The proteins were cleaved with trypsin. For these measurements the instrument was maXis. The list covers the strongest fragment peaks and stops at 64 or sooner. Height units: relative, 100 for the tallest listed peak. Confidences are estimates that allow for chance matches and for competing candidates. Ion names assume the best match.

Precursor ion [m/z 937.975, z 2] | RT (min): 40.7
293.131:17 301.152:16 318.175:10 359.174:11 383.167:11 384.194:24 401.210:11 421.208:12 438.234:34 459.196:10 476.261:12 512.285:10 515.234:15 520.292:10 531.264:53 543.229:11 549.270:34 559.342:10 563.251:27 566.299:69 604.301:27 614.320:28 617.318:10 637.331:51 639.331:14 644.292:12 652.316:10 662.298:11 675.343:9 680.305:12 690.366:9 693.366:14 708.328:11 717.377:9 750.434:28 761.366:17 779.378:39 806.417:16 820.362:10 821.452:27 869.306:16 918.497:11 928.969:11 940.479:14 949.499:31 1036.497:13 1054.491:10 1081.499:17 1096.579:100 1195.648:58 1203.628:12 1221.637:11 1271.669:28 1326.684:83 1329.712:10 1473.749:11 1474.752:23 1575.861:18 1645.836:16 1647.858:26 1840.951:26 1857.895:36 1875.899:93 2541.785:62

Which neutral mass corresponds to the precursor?
Multiplying (m/z − 1.00728) by 2 gives a neutral mass of 1873.935 Da.

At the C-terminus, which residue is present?
Lysine [K].

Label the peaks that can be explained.
b3 301.152, b4-H2O 384.194, y3-NH3 421.208, y3 438.234, b5-H2O 531.264, b5 549.270, y4 566.299, y5 637.331, a6 652.316, b6-H2O 662.298, b6 680.305, b7-H2O 761.366, b7 779.378, y7 821.452, precursor-H2O^2 928.969, y8 949.499, b9-H2O 1036.497, b9 1054.491, y9 1096.579, y10 1195.648, y11 1326.684, y12 1473.749, y14 1645.836

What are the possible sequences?
1) TQATFMVFQALAQYQK (confidence 0.99)

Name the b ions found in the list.
b3, b5, b6, b7 and b9.

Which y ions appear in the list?
y3, y4, y5, y7, y8, y9, y10, y11, y12 and y14.

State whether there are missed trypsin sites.
No.

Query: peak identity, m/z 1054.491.
m/z 1054.491 is identified as b9, representing the first 9 residues (TQATFMVFQ), charge 1+.